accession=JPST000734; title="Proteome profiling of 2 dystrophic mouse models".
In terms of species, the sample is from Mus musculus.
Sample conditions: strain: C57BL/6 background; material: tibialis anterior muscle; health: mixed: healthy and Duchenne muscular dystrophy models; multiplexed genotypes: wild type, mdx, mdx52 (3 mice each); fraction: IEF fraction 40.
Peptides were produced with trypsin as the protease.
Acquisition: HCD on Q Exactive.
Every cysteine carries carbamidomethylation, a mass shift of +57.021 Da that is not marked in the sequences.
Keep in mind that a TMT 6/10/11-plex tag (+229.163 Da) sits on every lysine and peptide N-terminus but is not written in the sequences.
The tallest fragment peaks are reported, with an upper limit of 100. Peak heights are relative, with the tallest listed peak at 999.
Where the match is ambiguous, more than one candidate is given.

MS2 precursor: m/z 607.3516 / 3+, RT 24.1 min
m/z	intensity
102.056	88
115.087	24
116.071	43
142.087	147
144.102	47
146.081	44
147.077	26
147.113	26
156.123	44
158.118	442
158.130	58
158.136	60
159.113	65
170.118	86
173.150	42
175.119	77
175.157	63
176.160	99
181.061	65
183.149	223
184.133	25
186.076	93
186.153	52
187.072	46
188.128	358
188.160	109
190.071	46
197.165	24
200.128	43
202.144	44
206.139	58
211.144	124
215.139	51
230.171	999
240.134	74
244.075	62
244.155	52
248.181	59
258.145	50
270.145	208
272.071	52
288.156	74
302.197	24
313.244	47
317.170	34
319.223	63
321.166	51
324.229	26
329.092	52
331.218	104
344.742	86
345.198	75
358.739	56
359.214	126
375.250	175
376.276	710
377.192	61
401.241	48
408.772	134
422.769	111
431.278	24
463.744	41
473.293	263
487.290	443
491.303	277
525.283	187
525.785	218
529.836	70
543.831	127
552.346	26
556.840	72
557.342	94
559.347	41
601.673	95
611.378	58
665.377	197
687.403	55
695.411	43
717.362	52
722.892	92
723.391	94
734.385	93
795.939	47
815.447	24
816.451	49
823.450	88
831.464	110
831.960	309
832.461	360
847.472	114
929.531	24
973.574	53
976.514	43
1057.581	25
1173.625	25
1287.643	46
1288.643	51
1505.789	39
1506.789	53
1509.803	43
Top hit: EKQELQDDK
Confidence: 99%
PTMs: only the fixed ones
Explained intensity: 39%
Bonds covered: 7 of 8
Source protein: Nucleoprotein TPR (Tpr, F6ZDS4)
Organism: Mus musculus
Assignments: 230.17 is intact tag, 376.28 is y1, 487.29 is b4++, 491.30 is y2, 473.29 is y2-H2O, 665.38 is b7++, 543.83 is b5++, 359.21 is b1, 847.47 is y5, 422.77 is b3++, 331.22 is a1, 601.67 is p-NH3+++, 723.39 is b8++ iso1, 734.39 is y4, 722.89 is b8++, 102.06 is E immonium, 358.74 is b2++, 973.57 is b4, 717.36 is y4-NH3, 976.51 is y6